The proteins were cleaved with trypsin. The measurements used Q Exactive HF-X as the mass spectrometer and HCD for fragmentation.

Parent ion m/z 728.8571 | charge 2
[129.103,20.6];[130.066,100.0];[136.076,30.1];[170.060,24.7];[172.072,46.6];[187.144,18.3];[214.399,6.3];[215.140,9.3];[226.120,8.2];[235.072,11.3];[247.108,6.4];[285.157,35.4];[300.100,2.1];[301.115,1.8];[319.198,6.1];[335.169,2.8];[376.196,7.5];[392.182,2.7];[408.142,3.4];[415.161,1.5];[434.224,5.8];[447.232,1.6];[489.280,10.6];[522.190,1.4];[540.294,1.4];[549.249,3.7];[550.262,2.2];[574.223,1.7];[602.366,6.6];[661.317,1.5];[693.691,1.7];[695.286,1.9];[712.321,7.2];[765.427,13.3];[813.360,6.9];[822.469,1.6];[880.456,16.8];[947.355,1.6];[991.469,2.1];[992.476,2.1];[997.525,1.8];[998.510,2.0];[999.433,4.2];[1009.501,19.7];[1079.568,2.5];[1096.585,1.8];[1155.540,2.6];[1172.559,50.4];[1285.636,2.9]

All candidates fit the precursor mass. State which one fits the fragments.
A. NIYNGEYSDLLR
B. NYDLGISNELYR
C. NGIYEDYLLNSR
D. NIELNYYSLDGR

Which one? C, NGIYEDYLLNSR.

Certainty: 0.99
What each peak is: 136.076 -> imm(Y); 172.072 -> b2; 285.157 -> b3; 376.196 -> y3; 392.182 -> int(DYL); 408.142 -> int(YED); 489.280 -> y4; 602.366 -> y5; 765.427 -> y6; 880.456 -> y7; 992.476 -> y8-NH3; 1009.501 -> y8; 1155.540 -> y9-NH3; 1172.559 -> y9; 1285.636 -> y10